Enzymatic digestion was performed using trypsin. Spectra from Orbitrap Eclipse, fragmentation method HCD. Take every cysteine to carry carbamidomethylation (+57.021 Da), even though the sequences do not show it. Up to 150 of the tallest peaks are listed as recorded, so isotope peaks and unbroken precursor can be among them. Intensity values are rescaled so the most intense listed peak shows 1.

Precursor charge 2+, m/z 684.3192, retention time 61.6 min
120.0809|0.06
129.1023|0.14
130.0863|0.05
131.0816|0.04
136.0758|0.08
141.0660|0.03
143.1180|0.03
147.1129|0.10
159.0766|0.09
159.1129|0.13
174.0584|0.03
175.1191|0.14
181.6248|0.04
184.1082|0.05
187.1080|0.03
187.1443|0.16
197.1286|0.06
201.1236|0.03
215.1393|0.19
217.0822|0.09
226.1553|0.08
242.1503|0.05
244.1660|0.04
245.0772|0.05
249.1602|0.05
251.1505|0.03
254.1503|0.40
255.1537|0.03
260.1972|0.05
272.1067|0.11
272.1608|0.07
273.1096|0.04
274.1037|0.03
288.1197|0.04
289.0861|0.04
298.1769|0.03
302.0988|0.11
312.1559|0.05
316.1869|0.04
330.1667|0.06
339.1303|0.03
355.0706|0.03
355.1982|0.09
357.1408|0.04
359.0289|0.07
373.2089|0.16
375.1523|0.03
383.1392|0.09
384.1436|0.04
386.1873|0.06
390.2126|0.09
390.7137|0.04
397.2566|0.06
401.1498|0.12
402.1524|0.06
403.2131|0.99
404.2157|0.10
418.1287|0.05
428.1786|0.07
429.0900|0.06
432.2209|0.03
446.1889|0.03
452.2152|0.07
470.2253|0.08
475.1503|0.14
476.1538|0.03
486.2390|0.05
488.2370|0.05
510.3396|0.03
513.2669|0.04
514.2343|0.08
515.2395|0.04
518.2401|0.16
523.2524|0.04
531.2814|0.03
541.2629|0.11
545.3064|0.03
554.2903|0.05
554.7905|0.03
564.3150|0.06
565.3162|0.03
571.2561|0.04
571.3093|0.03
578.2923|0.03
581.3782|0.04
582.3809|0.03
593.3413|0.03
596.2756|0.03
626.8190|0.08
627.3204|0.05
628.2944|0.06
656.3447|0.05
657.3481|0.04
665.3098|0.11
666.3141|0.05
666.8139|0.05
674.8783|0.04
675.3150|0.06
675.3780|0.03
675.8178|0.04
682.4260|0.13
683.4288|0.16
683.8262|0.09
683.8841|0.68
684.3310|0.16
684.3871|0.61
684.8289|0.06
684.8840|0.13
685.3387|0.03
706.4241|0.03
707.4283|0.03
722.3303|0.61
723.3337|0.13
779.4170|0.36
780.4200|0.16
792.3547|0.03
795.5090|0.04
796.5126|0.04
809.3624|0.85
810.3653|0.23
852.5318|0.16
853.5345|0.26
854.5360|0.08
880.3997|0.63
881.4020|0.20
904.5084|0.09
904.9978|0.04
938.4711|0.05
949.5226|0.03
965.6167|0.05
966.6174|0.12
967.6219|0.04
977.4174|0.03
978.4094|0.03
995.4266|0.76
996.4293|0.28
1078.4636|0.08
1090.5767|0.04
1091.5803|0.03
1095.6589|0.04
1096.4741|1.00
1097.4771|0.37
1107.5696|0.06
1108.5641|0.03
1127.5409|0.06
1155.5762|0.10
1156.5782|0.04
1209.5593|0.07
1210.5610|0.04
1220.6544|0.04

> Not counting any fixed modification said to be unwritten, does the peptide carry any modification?
No, none.

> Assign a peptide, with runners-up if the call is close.
GTITDASGFDPMR
Certainty: 0.99

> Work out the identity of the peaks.
120.0809,imm F
131.0816,a2
141.0660,b2-H2O
159.0766,b2
175.1191,y1
187.1443,internal TI-CO
197.1286,internal TI-H2O
215.1393,internal TI
217.0822,internal TD
244.1660,a3
254.1503,b3-H2O
255.1537,b3-H2O isotope
272.1608,b3
274.1037,internal DAS
288.1197,internal TDA
298.1769,internal TIT-H2O
312.1559,internal ITD-H2O
316.1869,internal TIT
330.1667,internal ITD
355.1982,b4-H2O
373.2089,b4
375.1523,internal TDAS
386.1873,y3-NH3
403.2131,y3
404.2157,y3 isotope
470.2253,b5-H2O
488.2370,b5
518.2401,y4
541.2629,b6-H2O
596.2756,y11-H2O^2+
628.2944,b7-H2O
665.3098,y5
666.3141,y5 isotope
675.3150,p-H2O^2+
675.8178,p-H2O^2+ isotope
722.3303,y6
723.3337,y6 isotope
809.3624,y7
810.3653,y7 isotope
880.3997,y8
881.4020,y8 isotope
977.4174,y9-H2O
995.4266,y9
996.4293,y9 isotope
1078.4636,y10-H2O
1096.4741,y10
1097.4771,y10 isotope
1209.5593,y11
1210.5610,y11 isotope

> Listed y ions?
y1, y3, y4, y5, y6, y7, y8, y9, y10 and y11.

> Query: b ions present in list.
b2, b3, b4 and b5.

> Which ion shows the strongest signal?
The annotation at m/z 1096.4741 is y10, which stands for the last 10 residues (TDASGFDPMR), charge 1+.

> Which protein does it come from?
Annexin (Anxa11, G3HHA9), residues 190 to 202.